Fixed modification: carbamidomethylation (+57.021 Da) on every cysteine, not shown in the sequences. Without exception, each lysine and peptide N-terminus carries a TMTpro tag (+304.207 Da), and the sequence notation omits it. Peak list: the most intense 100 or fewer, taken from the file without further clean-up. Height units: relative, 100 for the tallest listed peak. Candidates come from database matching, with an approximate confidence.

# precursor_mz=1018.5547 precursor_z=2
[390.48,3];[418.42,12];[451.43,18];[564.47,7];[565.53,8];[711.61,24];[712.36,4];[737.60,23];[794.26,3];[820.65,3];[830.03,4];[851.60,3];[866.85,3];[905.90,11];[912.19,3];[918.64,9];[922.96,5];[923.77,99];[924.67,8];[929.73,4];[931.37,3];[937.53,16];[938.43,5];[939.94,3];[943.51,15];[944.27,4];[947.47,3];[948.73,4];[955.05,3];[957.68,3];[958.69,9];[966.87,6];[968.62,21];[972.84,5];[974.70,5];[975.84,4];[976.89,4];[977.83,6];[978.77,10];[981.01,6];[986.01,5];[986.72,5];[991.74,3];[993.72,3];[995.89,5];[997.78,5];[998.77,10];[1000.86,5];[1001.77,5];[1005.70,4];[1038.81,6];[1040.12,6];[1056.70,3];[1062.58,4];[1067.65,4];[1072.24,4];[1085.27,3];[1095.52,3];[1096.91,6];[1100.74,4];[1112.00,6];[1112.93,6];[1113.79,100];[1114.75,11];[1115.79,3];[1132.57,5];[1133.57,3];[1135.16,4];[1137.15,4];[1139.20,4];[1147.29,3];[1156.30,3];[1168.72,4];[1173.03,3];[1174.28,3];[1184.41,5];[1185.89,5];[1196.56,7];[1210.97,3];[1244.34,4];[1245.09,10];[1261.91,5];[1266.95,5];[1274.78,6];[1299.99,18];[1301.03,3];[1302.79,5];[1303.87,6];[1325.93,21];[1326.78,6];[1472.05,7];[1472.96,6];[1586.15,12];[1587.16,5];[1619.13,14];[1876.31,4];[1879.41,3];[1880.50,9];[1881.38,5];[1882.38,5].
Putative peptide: IFGDNFDPDFIK
Est. probability: 0.99
Mods: only the fixed ones
Molecular formula: C84[13C]14H144N16[15N]4O26
Calculated mass: 2035.0912 Da
Intensity explained: 53%
Bonds covered: 10 of 11
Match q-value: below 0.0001
Protein match: Serine/threonine-protein kinase Sgk3 (SGK3, Q96BR1)
Stretches of unproven order: G3-D4
Explained peaks:
1113.79 → b7
923.77 → y5
711.61 → y3
737.60 → b4
1325.93 → b9
451.43 → y1
1299.99 → y8
1619.13 → y11
418.42 → b1
1586.15 → b11
1114.75 → b7 M+1
905.90 → y5-H2O
998.77 → b6
565.53 → b2
924.67 → y5 M+1
1472.05 → y10
564.47 → y2
1038.81 → y6
1326.78 → b9 M+1
1185.89 → y7
1587.16 → b11 M+1
1301.03 → y8 M+1
1210.97 → b8
851.60 → b5
390.48 → a1

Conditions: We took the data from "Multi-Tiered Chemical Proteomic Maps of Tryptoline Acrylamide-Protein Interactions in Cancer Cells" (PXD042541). The sample under study is from Homo sapiens. Experimental condition: strain: Ramos; material: cells. The proteins were cleaved with trypsin. The peptide ions were fragmented by CID. Fragment tolerance: 0.5 m/z.